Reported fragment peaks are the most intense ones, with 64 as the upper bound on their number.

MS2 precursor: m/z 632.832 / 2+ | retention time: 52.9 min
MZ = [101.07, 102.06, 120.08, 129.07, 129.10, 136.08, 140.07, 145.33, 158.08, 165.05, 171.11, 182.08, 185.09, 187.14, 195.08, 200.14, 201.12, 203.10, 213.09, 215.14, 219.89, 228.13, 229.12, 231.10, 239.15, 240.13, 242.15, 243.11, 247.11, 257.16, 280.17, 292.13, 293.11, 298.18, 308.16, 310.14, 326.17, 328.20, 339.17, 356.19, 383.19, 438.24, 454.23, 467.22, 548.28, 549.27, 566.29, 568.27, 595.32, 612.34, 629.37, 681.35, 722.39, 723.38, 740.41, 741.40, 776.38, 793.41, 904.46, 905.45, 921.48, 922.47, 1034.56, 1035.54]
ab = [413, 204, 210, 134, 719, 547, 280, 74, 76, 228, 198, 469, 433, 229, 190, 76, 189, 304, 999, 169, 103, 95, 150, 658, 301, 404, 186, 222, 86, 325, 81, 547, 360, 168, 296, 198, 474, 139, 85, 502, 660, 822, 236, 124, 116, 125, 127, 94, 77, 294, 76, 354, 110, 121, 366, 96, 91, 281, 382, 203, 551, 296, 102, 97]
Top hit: ETIGANLQKQY (0.99)
Chemical formula: C55H89N15O19 | Calculated mass: 1263.6459 Da | Cleavages seen: 6 of 10 | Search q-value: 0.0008 | Taxon: Homo sapiens | Observed mass: 1263.649 Da | Residues whose order the peaks leave open: E1-T2, G4-L7
Peak annotations: a1 (102.06); int GA (129.07); imm(Y) (136.08); int IG (171.11); y1 (182.08); int TI-CO (187.14); int NL-CO (200.14); a2 (203.10); b2-H2O (213.09); int TI (215.14); int NL (228.13); b2 (231.10); int LQ (242.15); int GAN (243.11); int QK (257.16); y2-H2O (292.13); y2-NH3 (293.11); y2 (310.14); b3-H2O (326.17); int NLQ (356.19); b4-H2O (383.19); y3 (438.24); b5-H2O (454.23); y4-H2O (548.28); y4-NH3 (549.27); y4 (566.29); b6-H2O (568.27); b7-H2O (681.35); y8-NH3 (904.46); y8 (921.48); y9 (1034.56)

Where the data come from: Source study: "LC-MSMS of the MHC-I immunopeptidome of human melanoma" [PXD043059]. The material is from Homo sapiens. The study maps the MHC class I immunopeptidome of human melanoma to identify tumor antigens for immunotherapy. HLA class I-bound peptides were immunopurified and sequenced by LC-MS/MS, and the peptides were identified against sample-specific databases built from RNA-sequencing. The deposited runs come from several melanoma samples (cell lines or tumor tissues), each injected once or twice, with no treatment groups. No protease was added before measurement. Acquisition instrument: orbitrap.